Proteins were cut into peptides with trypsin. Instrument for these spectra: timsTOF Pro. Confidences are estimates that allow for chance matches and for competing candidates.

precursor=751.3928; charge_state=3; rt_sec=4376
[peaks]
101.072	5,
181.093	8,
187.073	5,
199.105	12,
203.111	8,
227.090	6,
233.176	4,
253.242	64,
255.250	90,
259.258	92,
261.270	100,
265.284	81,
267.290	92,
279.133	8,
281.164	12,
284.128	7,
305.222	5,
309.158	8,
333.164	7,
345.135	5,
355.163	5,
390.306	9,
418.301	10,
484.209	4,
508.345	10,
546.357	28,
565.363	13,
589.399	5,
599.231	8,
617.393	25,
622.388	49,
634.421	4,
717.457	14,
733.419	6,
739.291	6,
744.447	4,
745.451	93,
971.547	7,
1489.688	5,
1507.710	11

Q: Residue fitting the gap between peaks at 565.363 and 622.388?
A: The separation is 57.025, consistent with glycine (G) at residue mass 57.021.

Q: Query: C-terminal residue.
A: Lysine, written K.

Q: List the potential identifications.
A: (tmtpro)-LQAQPEGAEDGTEGGGK(tmtpro) (99%)

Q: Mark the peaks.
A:
mz,ion
101.072,Q immonium
355.163,internal QPE
390.306,a1
418.301,b1
508.345,y2
546.357,b2
565.363,y3
589.399,a3
599.231,internal PEGAED
617.393,b3
622.388,y4
717.457,a4
733.419,y5-H2O
745.451,b4
971.547,b6
1489.688,y13-H2O
1507.710,y13

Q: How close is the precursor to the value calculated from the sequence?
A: We calculate m/z 751.3932, so the error is -0.5 ppm.

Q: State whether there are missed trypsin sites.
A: No site was missed.